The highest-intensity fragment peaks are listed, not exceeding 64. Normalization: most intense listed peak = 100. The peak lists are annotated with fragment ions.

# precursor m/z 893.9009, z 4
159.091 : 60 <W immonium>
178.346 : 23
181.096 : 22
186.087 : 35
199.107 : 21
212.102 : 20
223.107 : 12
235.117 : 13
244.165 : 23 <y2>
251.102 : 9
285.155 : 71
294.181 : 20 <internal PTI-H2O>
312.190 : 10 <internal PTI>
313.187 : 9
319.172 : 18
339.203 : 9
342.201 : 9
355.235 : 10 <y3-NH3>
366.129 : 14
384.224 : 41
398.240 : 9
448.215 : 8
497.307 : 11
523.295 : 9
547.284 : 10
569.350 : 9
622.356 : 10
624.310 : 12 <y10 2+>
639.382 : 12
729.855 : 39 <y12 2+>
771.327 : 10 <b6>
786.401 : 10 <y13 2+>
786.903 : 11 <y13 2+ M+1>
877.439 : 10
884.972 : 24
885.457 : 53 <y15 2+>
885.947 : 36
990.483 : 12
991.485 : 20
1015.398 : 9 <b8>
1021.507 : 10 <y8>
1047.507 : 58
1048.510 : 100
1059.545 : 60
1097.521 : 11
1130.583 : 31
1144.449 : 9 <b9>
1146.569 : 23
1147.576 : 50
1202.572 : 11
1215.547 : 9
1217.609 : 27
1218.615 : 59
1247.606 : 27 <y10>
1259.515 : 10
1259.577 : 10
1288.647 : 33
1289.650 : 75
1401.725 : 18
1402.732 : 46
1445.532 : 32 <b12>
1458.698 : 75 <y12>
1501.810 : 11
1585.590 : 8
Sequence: KPEDWDDEEDGEWTAPTIPNPEYNGEWKPK
Assignment confidence: probable, 90%
Mods: none | Elemental formula: C160H222N38O56 | Error: +1.5 ppm | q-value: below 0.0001
Probably mixed in: ANVVIAAVGNSLEVEGSR [z=2] - b2 186.087, b3 285.155, y3 319.172, b4 384.224, y4 448.215, b5 497.307, y5 547.284, b7 639.382, y9 990.483, y10 1047.507, y11 1146.569, y12 1217.609, y13 1288.647, y14 1401.725

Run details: Organism: Arabidopsis thaliana. Sample details: material: whole seedlings; time: 11 days old. Proteins were proteolysed with trypsin. Instrument: Orbitrap Fusion Lumos (fragmentation by HCD).